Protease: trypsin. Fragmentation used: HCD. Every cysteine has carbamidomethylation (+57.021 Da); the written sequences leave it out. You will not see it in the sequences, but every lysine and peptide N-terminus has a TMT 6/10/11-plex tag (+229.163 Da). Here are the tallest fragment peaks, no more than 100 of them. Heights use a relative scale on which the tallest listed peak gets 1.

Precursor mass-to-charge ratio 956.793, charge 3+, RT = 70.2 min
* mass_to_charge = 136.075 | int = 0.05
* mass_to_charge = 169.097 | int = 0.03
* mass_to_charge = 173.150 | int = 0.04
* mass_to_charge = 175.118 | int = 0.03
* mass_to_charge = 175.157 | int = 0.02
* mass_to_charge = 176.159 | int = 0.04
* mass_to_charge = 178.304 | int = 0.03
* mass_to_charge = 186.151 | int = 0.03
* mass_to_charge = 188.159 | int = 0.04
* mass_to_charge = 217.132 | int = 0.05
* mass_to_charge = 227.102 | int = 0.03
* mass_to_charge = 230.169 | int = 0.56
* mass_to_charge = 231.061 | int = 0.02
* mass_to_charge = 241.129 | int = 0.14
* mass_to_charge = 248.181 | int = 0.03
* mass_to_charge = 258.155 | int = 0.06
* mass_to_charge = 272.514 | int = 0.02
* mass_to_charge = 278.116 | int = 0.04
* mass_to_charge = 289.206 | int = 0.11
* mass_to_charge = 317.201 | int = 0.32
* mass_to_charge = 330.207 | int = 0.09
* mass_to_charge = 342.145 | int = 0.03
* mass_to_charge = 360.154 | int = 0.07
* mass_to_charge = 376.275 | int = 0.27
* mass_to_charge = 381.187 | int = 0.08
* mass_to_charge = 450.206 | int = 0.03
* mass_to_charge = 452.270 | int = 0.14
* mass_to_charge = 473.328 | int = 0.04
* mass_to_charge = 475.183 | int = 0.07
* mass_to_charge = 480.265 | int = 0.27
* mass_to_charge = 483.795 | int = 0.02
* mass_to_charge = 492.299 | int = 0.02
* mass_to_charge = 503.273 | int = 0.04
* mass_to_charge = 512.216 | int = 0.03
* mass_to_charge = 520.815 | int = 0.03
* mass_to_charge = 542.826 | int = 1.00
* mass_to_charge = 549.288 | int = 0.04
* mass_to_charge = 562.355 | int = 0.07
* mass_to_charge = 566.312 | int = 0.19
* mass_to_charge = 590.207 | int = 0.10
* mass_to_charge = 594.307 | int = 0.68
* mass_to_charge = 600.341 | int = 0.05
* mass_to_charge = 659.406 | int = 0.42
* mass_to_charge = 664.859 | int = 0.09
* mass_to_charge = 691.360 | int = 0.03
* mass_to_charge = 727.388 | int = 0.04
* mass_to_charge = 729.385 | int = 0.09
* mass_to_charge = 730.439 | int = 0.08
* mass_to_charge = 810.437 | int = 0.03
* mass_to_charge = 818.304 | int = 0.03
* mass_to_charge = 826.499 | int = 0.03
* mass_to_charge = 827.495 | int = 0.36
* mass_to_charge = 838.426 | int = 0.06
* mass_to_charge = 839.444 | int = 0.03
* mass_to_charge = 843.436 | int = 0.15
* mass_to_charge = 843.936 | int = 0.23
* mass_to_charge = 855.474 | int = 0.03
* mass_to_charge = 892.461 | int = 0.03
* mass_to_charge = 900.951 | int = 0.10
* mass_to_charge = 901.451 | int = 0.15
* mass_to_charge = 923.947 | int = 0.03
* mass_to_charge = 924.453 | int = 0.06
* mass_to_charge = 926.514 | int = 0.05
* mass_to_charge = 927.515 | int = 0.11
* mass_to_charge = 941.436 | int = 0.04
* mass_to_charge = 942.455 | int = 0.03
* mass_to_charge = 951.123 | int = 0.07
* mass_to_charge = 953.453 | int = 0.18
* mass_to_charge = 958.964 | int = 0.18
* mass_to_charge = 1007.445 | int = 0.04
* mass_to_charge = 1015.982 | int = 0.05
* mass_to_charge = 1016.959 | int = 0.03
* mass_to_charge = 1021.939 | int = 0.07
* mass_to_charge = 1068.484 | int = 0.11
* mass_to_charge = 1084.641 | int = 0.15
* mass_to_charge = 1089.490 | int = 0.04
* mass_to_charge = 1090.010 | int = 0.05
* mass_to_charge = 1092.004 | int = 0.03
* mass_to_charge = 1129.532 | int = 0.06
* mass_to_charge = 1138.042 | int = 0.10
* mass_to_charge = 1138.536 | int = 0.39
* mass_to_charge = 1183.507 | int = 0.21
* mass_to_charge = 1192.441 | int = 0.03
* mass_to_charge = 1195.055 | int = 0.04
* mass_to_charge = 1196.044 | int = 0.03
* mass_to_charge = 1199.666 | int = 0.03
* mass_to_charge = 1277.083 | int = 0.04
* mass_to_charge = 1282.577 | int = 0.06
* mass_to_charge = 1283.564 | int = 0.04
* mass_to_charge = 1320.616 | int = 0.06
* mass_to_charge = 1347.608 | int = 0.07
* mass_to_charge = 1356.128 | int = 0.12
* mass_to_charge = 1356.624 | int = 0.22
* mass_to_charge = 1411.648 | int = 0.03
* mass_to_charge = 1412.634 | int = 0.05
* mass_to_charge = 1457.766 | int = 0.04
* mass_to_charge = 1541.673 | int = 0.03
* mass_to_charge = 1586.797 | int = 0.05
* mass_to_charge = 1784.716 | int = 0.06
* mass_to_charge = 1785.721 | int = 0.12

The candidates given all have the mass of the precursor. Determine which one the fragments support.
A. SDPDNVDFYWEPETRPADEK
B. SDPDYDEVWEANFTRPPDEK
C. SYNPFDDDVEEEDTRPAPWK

C.

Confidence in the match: near certain, 99%
Interpreted peaks:
y7^2+: 542.83
b3: 594.31
whole tag: 230.17
y3: 659.41
y5: 827.50
b1: 317.20
y1: 376.28
b2: 480.27
y12^2+ isotope: 843.94
b8: 1183.51
a3: 566.31
b6: 953.45
y12^2+: 843.44
y7: 1084.64
y13^2+ isotope: 901.45
a2: 452.27
b13 isotope: 1785.72
a1: 289.21
b7: 1068.48
int PFDDD: 590.21
y13^2+: 900.95
y17^2+: 1138.04
y9^2+: 664.86
y3^2+: 330.21
y10^2+: 729.39
y4: 730.44
y2: 562.36
p-NH3^3+: 951.12
int PFD: 360.15
int PFDD: 475.18
y17-NH3^2+: 1129.53
b13: 1784.72
b5: 838.43
b9: 1282.58
int TR: 258.16
y15^2+: 1015.98
y8^2+: 600.34
imm. Y: 136.08
y11: 1586.80
y10: 1457.77
y18^2+: 1195.06
a5: 810.44
b4: 691.36
int PA: 169.10
y8: 1199.67
y6-NH3^2+: 483.80
int DD: 231.06
y6^2+: 492.30